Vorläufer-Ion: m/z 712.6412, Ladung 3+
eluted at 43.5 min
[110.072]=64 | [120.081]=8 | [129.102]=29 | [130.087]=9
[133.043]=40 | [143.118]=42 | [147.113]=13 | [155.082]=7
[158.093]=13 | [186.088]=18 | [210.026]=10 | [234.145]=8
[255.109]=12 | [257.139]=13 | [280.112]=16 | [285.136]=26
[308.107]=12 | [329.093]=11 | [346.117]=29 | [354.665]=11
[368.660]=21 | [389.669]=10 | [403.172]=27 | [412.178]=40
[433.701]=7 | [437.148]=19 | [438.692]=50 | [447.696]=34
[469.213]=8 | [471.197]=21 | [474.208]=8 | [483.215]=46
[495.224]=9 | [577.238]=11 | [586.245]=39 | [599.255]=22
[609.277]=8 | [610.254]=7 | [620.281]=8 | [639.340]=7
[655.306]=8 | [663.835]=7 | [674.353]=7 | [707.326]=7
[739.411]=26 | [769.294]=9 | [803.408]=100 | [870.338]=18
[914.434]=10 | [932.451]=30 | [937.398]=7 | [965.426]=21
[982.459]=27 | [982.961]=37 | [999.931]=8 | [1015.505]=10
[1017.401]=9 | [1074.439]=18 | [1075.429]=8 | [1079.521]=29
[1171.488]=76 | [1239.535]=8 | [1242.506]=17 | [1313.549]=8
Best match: HFADQHSAAPGFTC(+57.02)NTC(+57.02)SK
ID confidence: 0.99
Mods: carbamidomethylation on C14 and carbamidomethylation on C17
Error: +3.2 ppm
Intensity explained: 57%
Protein match: Protein FAM221A (FAM221A, A4D161)
Protein positions: 128-146
Organism: Homo sapiens
Residues the ladder does not order: A3-D4, T16-C17
Ion assignments:
[110.072]=64 [imm. H] | [120.081]=8 [imm. F] | [129.102]=29 [y1-H2O] | [130.087]=9 [y1-NH3]
[133.043]=40 [imm. C(cam)] | [143.118]=42 [unassigned] | [147.113]=13 [y1] | [155.082]=7 [int(PG)]
[158.093]=13 [unassigned] | [186.088]=18 [unassigned] | [210.026]=10 [unassigned] | [234.145]=8 [y2]
[255.109]=12 [unassigned] | [257.139]=13 [a2] | [280.112]=16 [unassigned] | [285.136]=26 [b2]
[308.107]=12 [unassigned] | [329.093]=11 [unassigned] | [346.117]=29 [unassigned] | [354.665]=11 [unassigned]
[368.660]=21 [b6^2] | [389.669]=10 [unassigned] | [403.172]=27 [b7-H2O^2] | [412.178]=40 [b7^2]
[433.701]=7 [unassigned] | [437.148]=19 [unassigned] | [438.692]=50 [b8-H2O^2] | [447.696]=34 [b8^2]
[469.213]=8 [unassigned] | [471.197]=21 [b4] | [474.208]=8 [b9-H2O^2] | [483.215]=46 [b9^2]
[495.224]=9 [y4] | [577.238]=11 [y10-H2O^2] | [586.245]=39 [y10^2] | [599.255]=22 [b5]
[609.277]=8 [y5] | [610.254]=7 [unassigned] | [620.281]=8 [unassigned] | [639.340]=7 [unassigned]
[655.306]=8 [unassigned] | [663.835]=7 [unassigned] | [674.353]=7 [unassigned] | [707.326]=7 [unassigned]
[739.411]=26 [unassigned] | [769.294]=9 [y6] | [803.408]=100 [unassigned] | [870.338]=18 [y7]
[914.434]=10 [unassigned] | [932.451]=30 [unassigned] | [937.398]=7 [unassigned] | [965.426]=21 [b9]
[982.459]=27 [unassigned] | [982.961]=37 [unassigned] | [999.931]=8 [y18^2] | [1015.505]=10 [unassigned]
[1017.401]=9 [y8] | [1074.439]=18 [y9] | [1075.429]=8 [unassigned] | [1079.521]=29 [unassigned]
[1171.488]=76 [y10] | [1239.535]=8 [unassigned] | [1242.506]=17 [y11] | [1313.549]=8 [y12]

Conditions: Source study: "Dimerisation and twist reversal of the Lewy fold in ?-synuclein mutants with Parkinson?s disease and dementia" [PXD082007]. The specimen is from Homo sapiens. Sample details: material: brain; extract: sarkosyl-insoluble fraction; method: label-free LC-MS/MS, Q Exactive Plus. The sample was digested using trypsin. Which fragmentation method? HCD.